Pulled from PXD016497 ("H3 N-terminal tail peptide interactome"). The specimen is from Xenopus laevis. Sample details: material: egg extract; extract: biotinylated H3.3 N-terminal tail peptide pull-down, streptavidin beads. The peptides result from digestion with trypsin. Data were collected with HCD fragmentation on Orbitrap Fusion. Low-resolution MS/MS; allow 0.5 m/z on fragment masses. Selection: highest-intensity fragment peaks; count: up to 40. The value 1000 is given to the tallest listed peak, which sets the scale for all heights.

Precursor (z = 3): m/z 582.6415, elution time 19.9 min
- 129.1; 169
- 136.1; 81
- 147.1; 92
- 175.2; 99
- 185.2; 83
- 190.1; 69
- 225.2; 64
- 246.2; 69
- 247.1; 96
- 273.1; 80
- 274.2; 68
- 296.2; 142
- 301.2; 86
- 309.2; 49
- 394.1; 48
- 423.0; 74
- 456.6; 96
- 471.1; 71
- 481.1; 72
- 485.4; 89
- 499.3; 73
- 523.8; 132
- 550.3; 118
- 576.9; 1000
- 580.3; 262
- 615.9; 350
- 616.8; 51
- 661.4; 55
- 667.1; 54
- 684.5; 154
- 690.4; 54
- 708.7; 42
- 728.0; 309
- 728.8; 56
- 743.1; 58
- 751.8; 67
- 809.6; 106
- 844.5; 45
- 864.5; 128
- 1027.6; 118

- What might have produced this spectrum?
  QYSHALVAGIDRYPR
Match confidence: 0.99

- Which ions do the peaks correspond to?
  {"y1": 175.2, "y4++": 296.2, "y9++": 523.8, "y10++": 580.3, "y11++": 615.9, "y12++": 684.5, "y12+++": 456.6, "y13++": 728.0, "y14++": 809.6, "b4-NH3": 499.3, "parent-H2O+++": 576.9, "immonium Y": 136.1}

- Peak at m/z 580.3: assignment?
  The peak at m/z 580.3 is the ion y10++, which here means the last 10 residues (LVAGIDRYPR), charge 2+.